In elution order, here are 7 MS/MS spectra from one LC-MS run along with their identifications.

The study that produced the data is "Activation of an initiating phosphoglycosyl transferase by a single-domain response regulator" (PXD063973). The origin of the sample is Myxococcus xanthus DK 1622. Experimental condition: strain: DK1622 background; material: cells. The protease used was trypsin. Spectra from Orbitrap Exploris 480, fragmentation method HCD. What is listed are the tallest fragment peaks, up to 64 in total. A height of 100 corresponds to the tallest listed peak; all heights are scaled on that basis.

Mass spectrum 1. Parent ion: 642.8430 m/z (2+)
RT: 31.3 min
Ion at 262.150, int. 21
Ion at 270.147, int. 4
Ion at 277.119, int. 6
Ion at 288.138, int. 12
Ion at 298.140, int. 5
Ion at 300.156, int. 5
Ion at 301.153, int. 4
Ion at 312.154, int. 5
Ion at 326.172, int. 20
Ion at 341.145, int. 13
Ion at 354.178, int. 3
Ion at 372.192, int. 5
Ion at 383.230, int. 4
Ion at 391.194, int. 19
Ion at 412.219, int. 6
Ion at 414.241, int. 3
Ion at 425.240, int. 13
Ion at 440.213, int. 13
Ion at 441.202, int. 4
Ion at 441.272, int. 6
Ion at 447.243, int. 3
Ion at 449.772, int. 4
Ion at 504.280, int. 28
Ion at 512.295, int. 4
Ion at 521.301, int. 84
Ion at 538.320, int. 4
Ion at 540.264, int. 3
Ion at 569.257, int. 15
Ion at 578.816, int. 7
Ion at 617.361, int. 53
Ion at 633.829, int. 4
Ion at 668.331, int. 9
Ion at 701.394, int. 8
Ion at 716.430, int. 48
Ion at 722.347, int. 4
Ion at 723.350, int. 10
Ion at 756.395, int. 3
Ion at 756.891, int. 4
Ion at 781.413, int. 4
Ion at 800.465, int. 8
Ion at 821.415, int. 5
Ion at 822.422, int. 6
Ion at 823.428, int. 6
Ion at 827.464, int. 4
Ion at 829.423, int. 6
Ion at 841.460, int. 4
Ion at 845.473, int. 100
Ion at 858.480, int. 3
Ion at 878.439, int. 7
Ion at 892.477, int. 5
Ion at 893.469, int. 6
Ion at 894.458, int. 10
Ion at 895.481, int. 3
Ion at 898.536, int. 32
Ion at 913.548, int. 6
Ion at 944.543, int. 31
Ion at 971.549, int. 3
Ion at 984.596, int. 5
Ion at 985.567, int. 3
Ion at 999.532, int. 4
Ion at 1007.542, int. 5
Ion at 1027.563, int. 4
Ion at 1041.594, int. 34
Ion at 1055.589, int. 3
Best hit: AGDPVEVLLESR
Conf.: secure
Molecular formula: C55H93N15O20; Monoisotopic mass: 1283.6721 Da
What each peak is: y2+ 262.150, y3+ 391.194, y4+ 504.280, y5+ 617.361, y6+ 716.430, y7+ 845.473, y8+ 944.543, y9+ 1041.594, y9++ 521.301, y10++ 578.816, b4+ 341.145, b5+ 440.213, b6+ 569.257, b7+ 668.331, b8+ 781.413, y7-H2O+ 827.464, y9-H2O++ 512.295, a5+ 412.219, internal DPV 312.154, internal PVE 326.172, internal PVEV 425.240, internal VEVL 441.272

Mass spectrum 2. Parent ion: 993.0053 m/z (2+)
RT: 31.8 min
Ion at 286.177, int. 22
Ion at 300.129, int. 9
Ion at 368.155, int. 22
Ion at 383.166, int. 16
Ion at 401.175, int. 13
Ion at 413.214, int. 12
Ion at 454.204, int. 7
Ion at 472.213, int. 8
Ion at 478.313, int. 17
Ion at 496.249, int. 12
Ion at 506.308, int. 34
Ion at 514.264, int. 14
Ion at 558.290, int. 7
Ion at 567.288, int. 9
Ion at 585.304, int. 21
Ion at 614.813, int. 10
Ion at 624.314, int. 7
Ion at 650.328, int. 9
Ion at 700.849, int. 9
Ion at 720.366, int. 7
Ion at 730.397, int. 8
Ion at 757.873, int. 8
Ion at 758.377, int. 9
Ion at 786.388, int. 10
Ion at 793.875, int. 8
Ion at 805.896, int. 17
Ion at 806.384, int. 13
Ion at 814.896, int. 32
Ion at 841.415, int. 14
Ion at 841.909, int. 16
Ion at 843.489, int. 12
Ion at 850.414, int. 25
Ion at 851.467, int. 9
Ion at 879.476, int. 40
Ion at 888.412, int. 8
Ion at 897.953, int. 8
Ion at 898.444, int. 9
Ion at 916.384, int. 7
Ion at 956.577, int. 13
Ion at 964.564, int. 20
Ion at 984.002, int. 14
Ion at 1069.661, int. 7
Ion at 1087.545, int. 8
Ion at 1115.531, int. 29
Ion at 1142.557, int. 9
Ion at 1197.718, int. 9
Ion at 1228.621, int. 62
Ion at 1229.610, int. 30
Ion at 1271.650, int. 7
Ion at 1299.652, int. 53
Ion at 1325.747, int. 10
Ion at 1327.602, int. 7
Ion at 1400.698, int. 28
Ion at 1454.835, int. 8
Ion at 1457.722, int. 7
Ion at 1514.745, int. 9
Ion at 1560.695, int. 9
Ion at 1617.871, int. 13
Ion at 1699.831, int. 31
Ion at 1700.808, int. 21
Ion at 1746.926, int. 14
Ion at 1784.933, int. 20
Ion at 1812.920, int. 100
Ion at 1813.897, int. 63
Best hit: SSDAEELRNILATGGGGALPG
Conf.: secure
Molecular formula: C82H137N25O32; Monoisotopic mass: 1983.9861 Da
What each peak is: y3+ 286.177, y8+ 585.304, b8+ 888.412, b10+ 1115.531, b11+ 1228.621, b11++ 614.813, b12+ 1299.652, b12++ 650.328, b13+ 1400.698, b13++ 700.849, b14+ 1457.722, b15+ 1514.745, b15++ 757.873, b16++ 786.388, b17++ 814.896, b18+ 1699.831, b18++ 850.414, b19+ 1812.920, b14-H2O++ 720.366, b17-H2O++ 805.896, b17-NH3++ 806.384, b18-H2O++ 841.415, b18-NH3++ 841.909, b19-H2O++ 897.953, b19-NH3++ 898.444, a10+ 1087.545, a12+ 1271.650, precursor-H2O++ 984.002, b15++ M+1 758.377

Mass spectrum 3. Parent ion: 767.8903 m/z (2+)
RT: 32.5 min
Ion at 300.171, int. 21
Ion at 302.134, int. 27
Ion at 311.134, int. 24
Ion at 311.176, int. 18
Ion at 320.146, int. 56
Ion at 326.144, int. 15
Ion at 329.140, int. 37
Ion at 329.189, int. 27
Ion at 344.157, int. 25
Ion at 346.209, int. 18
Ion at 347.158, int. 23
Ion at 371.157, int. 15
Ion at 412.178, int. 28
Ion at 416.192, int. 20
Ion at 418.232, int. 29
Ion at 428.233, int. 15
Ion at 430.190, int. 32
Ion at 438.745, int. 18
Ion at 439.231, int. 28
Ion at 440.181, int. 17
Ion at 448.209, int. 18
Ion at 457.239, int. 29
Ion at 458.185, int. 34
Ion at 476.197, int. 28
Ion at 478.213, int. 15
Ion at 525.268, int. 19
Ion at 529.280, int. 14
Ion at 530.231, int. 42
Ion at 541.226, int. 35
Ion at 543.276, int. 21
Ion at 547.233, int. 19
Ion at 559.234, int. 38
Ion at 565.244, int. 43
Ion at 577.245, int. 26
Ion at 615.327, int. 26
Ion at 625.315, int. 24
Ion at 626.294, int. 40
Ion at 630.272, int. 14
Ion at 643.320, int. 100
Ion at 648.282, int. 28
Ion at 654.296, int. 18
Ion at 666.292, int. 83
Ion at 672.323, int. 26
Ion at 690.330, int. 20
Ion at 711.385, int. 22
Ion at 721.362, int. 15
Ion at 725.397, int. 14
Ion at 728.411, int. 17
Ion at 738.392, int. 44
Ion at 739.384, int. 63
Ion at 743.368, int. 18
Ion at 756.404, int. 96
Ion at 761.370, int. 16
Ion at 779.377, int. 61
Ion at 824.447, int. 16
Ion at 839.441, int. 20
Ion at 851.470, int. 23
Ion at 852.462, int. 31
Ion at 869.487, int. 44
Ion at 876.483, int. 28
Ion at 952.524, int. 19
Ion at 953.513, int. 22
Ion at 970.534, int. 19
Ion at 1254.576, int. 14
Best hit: INTQWLLTSGTTEA
Conf.: secure
Molecular formula: C67H107N17O24; Monoisotopic mass: 1533.7675 Da
What each peak is: y3+ 320.146, y5+ 478.213, y6+ 565.244, y7+ 666.292, y8+ 779.377, b4+ 457.239, b5+ 643.320, b6+ 756.404, b7+ 869.487, b8+ 970.534, y3-H2O+ 302.134, y6-H2O+ 547.233, y7-H2O+ 648.282, y8-H2O+ 761.370, b4-H2O+ 439.231, b5-NH3+ 626.294, b6-H2O+ 738.392, b7-H2O+ 851.470, b7-NH3+ 852.462, b8-H2O+ 952.524, b8-NH3+ 953.513, a5+ 615.327, a6+ 728.411, internal WL 300.171, internal NTQ-H2O 326.144, internal NTQ 344.157, internal TSGT 347.158, internal TQW 416.192, internal NTQW 530.231

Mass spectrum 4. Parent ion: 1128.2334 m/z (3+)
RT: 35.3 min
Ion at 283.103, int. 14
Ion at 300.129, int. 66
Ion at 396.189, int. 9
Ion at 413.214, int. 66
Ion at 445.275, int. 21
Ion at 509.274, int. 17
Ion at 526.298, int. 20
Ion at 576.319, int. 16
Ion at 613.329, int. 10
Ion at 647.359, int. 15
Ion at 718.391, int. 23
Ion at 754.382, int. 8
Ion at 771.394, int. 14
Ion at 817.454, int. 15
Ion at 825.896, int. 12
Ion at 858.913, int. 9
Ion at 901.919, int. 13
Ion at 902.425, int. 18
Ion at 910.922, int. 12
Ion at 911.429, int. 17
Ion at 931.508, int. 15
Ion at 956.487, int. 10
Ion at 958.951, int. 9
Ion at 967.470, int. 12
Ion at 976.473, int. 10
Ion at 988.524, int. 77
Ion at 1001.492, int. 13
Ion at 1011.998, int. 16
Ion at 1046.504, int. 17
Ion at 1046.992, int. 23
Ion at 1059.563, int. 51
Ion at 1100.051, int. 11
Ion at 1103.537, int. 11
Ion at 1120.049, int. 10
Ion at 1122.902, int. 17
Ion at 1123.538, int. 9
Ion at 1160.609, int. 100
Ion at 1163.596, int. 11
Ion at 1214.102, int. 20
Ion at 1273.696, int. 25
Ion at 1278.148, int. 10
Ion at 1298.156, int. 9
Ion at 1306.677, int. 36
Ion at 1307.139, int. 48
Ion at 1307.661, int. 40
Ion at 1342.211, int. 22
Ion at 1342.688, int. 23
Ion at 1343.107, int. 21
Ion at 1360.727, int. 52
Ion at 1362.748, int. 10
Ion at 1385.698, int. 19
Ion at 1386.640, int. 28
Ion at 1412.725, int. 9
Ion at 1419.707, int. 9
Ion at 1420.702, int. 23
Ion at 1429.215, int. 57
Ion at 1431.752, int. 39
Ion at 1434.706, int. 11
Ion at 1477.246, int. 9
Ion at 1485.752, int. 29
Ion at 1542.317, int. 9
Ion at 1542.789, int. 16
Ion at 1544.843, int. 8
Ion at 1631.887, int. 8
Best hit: NGQLISSAGQTQNIDTTSLASLTAGNVAAMGGLAK plus a sodium ion in place of a proton (+21.982 Da), site not determined
Conf.: probable
What each peak is: y5+ 445.275, y6+ 576.319, y7+ 647.359, y8+ 718.391, y9+ 817.454, y10+ 931.508, y11+ 988.524, y12+ 1059.563, y13+ 1160.609, y14+ 1273.696, y15+ 1360.727, y16+ 1431.752, y17+ 1544.843, y18+ 1631.887, y24++ 1163.596, y25++ 1214.102, y26++ 1278.148, y27++ 1306.677, y29++ 1385.698, y30++ 1429.215, y31++ 1485.752, y32++ 1542.317, b3+ 300.129, b4+ 413.214, b5+ 526.298, b6+ 613.329, b8+ 771.394, b10+ 956.487, b14+ 1412.725, y15-H2O+ 1342.688, y27-NH3++ 1298.156, y30-NH3++ 1420.702, y31-NH3++ 1477.246, b3-NH3+ 283.103, b4-NH3+ 396.189, b5-NH3+ 509.274, b8-NH3+ 754.382

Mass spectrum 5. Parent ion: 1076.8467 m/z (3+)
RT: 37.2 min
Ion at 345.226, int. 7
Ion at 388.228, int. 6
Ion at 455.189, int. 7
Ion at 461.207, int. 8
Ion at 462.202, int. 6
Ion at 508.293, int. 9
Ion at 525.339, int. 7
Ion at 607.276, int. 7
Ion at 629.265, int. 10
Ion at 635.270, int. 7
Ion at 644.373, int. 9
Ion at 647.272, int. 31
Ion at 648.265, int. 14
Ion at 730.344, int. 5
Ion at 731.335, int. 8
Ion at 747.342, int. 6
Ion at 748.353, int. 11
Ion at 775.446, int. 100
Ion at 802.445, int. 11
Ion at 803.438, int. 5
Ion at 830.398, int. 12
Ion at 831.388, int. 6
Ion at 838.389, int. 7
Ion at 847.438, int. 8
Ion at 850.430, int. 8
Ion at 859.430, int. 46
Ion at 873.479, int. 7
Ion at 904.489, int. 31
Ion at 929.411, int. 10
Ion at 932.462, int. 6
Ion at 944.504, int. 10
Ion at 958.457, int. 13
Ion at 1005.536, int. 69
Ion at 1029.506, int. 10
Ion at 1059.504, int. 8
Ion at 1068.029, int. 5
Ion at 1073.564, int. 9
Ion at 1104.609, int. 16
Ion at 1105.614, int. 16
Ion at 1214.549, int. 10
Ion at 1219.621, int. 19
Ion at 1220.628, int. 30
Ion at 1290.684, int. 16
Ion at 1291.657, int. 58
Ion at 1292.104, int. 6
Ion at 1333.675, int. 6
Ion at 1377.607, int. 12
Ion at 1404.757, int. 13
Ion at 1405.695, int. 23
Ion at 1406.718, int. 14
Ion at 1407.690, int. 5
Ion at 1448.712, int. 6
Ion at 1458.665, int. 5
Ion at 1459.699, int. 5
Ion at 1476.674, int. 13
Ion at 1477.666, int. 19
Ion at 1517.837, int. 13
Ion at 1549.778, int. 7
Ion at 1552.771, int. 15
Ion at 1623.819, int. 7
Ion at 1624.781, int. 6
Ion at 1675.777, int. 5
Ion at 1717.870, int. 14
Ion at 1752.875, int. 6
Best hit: MDLTGEPGQGDLYVQAFDADVTEPGLYVAR with an M+1 precursor
Conf.: secure
Molecular formula: C142H215N35O49S; Monoisotopic mass: 3226.5129 Da
What each peak is: y3+ 345.226, y4+ 508.293, y7+ 775.446, y7++ 388.228, y8+ 904.489, y9+ 1005.536, y10+ 1104.609, y11+ 1219.621, y12+ 1290.684, y13+ 1405.695, y14+ 1552.771, y15+ 1623.819, b4+ 461.207, b6+ 647.272, b9+ 929.411, b12+ 1214.549, b13+ 1377.607, b14+ 1476.674, b16+ 1675.777, b6-H2O+ 629.265, b14-H2O+ 1458.665, internal PGQGD 455.189, internal QAFD 462.202, y10+ M+1 1105.614, y11+ M+1 1220.628, b14+ M+1 1477.666

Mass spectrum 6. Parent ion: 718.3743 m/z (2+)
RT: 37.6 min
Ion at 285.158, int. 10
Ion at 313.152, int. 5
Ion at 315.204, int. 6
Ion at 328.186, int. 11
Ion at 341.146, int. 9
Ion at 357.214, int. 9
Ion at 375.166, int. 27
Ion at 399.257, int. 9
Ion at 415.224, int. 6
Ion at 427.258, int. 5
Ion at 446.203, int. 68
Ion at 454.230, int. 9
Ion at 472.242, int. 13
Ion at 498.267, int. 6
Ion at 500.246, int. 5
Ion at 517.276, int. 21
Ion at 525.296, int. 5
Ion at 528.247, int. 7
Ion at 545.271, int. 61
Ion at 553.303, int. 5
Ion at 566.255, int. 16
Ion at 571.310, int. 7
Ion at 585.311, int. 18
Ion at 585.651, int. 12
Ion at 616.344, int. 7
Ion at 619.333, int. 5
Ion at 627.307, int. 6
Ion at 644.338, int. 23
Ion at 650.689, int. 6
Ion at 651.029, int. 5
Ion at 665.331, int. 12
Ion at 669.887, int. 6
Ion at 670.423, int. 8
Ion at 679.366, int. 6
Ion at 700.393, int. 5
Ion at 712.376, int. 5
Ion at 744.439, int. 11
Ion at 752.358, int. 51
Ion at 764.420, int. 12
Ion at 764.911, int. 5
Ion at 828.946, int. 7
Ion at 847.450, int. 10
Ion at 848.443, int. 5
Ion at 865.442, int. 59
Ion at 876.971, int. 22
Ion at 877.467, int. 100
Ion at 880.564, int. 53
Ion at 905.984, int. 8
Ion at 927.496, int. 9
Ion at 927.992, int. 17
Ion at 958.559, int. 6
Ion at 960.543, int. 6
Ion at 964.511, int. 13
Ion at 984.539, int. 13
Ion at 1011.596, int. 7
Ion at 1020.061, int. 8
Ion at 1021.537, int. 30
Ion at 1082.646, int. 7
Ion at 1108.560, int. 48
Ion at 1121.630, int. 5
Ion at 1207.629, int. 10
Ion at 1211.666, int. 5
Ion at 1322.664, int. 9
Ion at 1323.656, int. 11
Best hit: LDVSGVLSVFRDE
Conf.: secure
Molecular formula: C63H102N16O22; Monoisotopic mass: 1434.7355 Da
What each peak is: y4+ 566.255, y5+ 665.331, y6+ 752.358, y7+ 865.442, y8+ 964.511, y9+ 1021.537, y10+ 1108.560, y11+ 1207.629, y12+ 1322.664, b3+ 328.186, b4+ 415.224, b5+ 472.242, b6+ 571.310, b5-H2O+ 454.230, b6-H2O+ 553.303, internal SGVL 357.214, y12+ M+1 1323.656

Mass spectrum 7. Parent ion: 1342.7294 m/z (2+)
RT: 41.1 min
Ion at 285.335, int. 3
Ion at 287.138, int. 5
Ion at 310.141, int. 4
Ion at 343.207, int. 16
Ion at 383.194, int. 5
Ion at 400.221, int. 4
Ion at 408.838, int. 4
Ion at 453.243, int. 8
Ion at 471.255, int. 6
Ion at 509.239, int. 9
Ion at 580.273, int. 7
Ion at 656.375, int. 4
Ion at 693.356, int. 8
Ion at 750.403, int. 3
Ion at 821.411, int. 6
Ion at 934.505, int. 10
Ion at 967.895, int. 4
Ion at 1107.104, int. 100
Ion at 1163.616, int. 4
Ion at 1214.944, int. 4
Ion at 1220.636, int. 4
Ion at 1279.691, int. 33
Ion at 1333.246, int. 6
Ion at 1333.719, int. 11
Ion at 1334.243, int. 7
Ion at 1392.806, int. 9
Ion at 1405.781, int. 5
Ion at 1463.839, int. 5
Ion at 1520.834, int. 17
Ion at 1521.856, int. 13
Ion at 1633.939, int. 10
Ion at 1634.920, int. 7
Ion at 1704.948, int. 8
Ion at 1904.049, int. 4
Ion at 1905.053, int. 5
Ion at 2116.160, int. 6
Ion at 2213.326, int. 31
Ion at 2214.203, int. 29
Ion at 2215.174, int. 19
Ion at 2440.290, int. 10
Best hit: QSALAPPDAQALGALPEAAAALEALPAR with an M+1 precursor
Conf.: probable
Molecular formula: C118H195N33O38; Monoisotopic mass: 2682.4341 Da
What each peak is: y3+ 343.207, y6+ 656.375, y13+ 1279.691, y14+ 1392.806, y15+ 1463.839, y16+ 1520.834, y17+ 1633.939, y18+ 1704.948, y20+ 1904.049, y22+ 2116.160, y23++ 1107.104, b3+ 287.138, b4+ 400.221, b5+ 471.255, b12+ 1163.616, b13+ 1220.636, b4-NH3+ 383.194, b5-H2O+ 453.243, precursor-H2O++ 1333.246, precursor-NH3++ 1333.719, internal PPD 310.141, internal PPDAQ 509.239, internal PPDAQA 580.273, y20+ M+1 1905.053